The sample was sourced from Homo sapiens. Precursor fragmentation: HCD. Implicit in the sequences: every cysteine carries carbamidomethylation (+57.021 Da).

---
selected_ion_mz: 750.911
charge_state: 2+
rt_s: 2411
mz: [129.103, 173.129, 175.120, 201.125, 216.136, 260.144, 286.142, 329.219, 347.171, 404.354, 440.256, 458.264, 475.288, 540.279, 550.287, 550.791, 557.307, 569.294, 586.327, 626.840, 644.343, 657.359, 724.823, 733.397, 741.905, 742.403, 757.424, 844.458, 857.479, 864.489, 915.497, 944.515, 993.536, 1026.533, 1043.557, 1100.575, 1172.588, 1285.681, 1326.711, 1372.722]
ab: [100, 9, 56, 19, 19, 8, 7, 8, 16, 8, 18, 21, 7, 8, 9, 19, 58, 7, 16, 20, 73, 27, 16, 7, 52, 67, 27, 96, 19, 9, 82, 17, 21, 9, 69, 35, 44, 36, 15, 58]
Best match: KSLEQASLSPLGDR
Reliability: 99%
Mods: none; Molecular formula: C63H109N19O23; Backbone bonds with an ion: 11 of 13; Measured neutral mass: 1499.807 Da; Stretches of unproven order: P10-L11, G12-D13
Identified fragments:
175.120 → y1
347.171 → y3
557.307 → y5
644.343 → y6
757.424 → y7
844.458 → y8
915.497 → y9
1043.557 → y10
1172.588 → y11
1285.681 → y12
1372.722 → y13
216.136 → b2
329.219 → b3
458.264 → b4
586.327 → b5
657.359 → b6
857.479 → b8
944.515 → b9
1326.711 → b13
540.279 → y5-NH3
1026.533 → y10-NH3
440.256 → b4-H2O
569.294 → b5-NH3
741.905 → parent-H2O 2+
742.403 → parent-NH3 2+
173.129 → internal-SL-CO
201.125 → internal-SL
286.142 → internal-LGD